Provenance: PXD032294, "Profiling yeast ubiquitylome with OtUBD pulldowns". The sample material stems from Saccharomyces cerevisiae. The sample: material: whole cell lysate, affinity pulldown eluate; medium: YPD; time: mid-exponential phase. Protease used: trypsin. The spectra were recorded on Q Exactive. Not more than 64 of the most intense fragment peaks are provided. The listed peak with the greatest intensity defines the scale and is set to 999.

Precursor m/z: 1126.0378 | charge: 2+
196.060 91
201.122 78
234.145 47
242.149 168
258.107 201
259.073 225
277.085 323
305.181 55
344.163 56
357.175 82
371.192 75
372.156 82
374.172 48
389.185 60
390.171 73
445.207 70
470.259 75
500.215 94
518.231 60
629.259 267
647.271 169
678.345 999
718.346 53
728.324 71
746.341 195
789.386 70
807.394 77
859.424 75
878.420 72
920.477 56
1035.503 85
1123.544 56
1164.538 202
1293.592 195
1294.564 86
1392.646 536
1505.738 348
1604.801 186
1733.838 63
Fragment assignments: 234.145: y(2), 242.149: int. IQ, 258.107: int. QE, 259.073: b(2)-H2O, 277.085: b(2), 305.181: y(3), 357.175: int. QEV, 371.192: int. IQE, 372.156: b(3)-H2O, 374.172: int. EPF, 389.185: int. M(ox)IQ, 390.171: b(3), 445.207: int. PFEA, 470.259: int. IQEV, 500.215: b(4)-H2O, 518.231: b(4), 629.259: b(5)-H2O, 647.271: b(5), 678.345: y(6), 718.346: a(6), 728.324: b(6)-H2O, 746.341: b(6), 789.386: y(7)-H2O, 807.394: y(7), 859.424: b(7), 920.477: y(8), 1035.503: y(9), 1164.538: y(10), 1293.592: y(11), 1392.646: y(12), 1505.738: y(13), 1604.801: y(14), 1733.838: y(15)
Likeliest peptide: EM(ox)IQEVIVEEDLEPFEASK (prob. 99%)
Modified residues: oxidation on M2
Calculated monoisotopic mass: 2250.0613 Da
Protein match: Fatty acid synthase subunit alpha (FAS2, P19097)
Protein positions: 1120-1138
Organism: Saccharomyces cerevisiae